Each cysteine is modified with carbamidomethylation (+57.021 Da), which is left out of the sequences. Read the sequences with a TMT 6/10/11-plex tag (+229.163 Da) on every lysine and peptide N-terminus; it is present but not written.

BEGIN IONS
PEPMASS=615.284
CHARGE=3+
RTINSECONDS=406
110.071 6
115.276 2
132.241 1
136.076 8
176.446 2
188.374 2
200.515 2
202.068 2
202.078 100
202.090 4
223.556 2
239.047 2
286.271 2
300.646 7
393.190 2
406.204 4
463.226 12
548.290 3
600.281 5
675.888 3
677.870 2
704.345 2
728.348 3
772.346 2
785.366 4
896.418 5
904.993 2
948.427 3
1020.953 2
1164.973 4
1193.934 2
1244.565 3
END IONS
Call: SSSGSSSSYGQHGSGSR (prob. 90%)
Monoisotopic mass: 1842.8295 Da; Bond coverage: 7 of 16; Protein match: Hornerin (HRNR, Q86YZ3)
Peak assignments:
m/z 406.204: y4
m/z 463.226: y5
m/z 600.281: y6
m/z 300.646: y6^2
m/z 728.348: y7
m/z 785.366: y8
m/z 393.190: y8^2
m/z 948.427: y9
m/z 548.290: b4
m/z 896.418: b8
m/z 1244.565: b11
m/z 704.345: b6-H2O
m/z 110.071: imm H
m/z 136.076: imm Y

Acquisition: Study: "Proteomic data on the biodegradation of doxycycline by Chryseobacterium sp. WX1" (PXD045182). The sample comes from Chryseobacterium sp. P567. Experimental condition: strain: WX1; material: cells; time: 24 h; medium: doxycycline degradation medium. Digest: trypsin. Fragmentation was carried out by HCD, with Orbitrap Exploris 480 as the instrument.